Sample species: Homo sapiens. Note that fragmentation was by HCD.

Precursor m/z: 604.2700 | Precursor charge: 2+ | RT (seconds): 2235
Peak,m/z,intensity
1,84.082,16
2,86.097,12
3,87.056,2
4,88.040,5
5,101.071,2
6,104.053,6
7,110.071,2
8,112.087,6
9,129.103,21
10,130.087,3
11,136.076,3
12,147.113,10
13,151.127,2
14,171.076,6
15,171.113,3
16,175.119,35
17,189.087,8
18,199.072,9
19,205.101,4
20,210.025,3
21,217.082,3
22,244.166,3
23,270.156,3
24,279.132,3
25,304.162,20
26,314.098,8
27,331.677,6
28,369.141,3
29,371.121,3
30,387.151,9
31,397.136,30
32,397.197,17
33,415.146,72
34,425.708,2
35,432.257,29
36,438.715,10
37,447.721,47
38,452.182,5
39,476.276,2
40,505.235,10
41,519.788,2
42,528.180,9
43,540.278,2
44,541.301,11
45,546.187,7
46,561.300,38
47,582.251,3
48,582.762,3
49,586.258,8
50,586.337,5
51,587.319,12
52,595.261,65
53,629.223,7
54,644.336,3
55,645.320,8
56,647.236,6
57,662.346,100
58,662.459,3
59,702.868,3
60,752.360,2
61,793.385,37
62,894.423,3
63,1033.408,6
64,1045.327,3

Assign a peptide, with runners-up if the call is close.
[Gln->pyro-Glu]-QSDTMTEKER
ID confidence: 0.99

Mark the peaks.
ion	m/z
y5	662.35
b4	415.15
parent-18^2+	595.26
y7^2+	447.72
y4	561.30
y6	793.39
y1	175.12
b4-18	397.14
y3	432.26
y2	304.16
y6^2+	397.20
immonium K-17	84.08
y7-18^2+	438.72
y8^2+	505.24
b5-18	528.18
a4	387.15
b2	199.07
internal DT-28	189.09
b3	314.10
y5-17	645.32
b6-18	629.22
b5	546.19
a2	171.08
immonium R-17	112.09
y5^2+	331.68
b6	647.24
b9	1033.41
immonium M	104.05
immonium D	88.04
y5-18	644.34
internal DT	217.08
immonium Q	101.07

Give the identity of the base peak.
Assignment for m/z 662.346: y5, i.e. the last 5 residues (TEKER), charge 1+.

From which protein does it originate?
Thyroid receptor-interacting protein 11 (TRIP11, Q15643), residues 367 to 376.

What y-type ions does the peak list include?
y1, y2, y3, y4, y5, y6, y7 and y8.